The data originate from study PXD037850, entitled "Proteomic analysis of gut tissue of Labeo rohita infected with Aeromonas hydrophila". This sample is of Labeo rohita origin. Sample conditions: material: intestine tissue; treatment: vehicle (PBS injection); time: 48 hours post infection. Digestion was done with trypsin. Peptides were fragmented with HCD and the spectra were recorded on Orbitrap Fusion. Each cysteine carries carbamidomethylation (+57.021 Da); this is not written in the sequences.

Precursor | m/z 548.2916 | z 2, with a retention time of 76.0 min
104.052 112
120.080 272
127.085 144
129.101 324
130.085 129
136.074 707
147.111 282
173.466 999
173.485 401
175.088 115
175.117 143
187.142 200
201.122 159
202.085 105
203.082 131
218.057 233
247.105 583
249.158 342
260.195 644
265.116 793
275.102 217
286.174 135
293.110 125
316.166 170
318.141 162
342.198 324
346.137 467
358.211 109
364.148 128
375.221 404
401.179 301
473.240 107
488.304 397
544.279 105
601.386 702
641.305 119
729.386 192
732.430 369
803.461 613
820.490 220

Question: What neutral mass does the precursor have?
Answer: 1094.569 Da [(m/z − 1.00728) × 2].

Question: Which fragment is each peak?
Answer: y1 +K at 147.111; y2 +I at 260.195; y3 +D at 375.221; y4 +L at 488.304; y5 +L at 601.386; y6 +M at 732.430; y7 +A at 803.461; b2 +EY at 293.110; b3 +A at 364.148; y1-H2O at 129.101; y1-NH3 at 130.085; b2-H2O at 275.102; b3-H2O at 346.137; a2 at 265.116; AM-CO internal at 175.088; AM internal at 203.082; AML internal at 316.166; LLD internal at 342.198; MLL internal at 358.211; MLLD internal at 473.240; imm. M at 104.052; imm. Y at 136.074

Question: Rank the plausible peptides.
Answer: EYAMLLDIK
Confidence: 0.99
Other possibilities: nothing close

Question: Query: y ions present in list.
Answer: y1, y2, y3, y4, y5, y6 and y7.

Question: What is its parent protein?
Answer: Type I cytoskeletal 19-like protein (ROHU_035781, A0A498L9U1), residues 377 to 385 (not unique: other genes encoding it, 1).